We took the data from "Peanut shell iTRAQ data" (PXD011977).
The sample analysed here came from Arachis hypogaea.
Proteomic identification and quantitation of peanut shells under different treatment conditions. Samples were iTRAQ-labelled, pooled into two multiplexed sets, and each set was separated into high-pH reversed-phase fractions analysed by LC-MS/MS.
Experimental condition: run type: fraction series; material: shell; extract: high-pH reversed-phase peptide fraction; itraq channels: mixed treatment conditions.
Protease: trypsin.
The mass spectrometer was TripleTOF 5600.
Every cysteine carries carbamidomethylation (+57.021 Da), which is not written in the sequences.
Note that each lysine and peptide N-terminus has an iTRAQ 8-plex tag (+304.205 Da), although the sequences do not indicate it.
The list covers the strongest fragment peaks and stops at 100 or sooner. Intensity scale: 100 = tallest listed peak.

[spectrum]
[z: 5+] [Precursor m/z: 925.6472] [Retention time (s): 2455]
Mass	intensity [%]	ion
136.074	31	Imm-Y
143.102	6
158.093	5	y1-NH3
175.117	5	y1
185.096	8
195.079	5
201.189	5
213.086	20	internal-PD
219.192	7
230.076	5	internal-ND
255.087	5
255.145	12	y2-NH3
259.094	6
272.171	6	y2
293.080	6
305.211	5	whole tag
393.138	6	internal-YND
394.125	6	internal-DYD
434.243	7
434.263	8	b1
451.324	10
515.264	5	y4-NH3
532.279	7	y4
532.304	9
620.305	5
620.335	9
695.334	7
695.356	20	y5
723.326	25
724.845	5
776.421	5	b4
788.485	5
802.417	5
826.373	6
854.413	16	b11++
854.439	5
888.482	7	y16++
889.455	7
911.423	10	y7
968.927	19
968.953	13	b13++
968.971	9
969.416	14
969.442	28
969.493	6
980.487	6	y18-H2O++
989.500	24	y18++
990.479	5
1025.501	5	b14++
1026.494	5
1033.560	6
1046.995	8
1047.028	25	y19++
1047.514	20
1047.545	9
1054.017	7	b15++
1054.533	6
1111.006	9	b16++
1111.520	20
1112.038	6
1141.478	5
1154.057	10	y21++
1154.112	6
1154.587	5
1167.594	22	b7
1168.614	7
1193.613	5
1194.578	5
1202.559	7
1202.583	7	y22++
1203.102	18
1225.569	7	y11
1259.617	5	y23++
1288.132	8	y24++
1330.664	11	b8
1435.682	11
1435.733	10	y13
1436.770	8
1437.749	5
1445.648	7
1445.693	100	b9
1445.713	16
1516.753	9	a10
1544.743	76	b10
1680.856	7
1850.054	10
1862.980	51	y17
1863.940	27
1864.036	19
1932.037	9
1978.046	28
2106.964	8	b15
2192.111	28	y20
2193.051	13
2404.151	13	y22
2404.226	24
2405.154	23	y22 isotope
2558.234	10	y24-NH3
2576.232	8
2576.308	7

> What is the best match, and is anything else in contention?
#1 EADRIYDYDVYNDLGNPDVDN(deam)SLARPILGGSSEYPYPR [95%]

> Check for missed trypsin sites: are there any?
Total missed: 1 (after R4).

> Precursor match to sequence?
The expected m/z is 925.6470, making the error +0.3 ppm.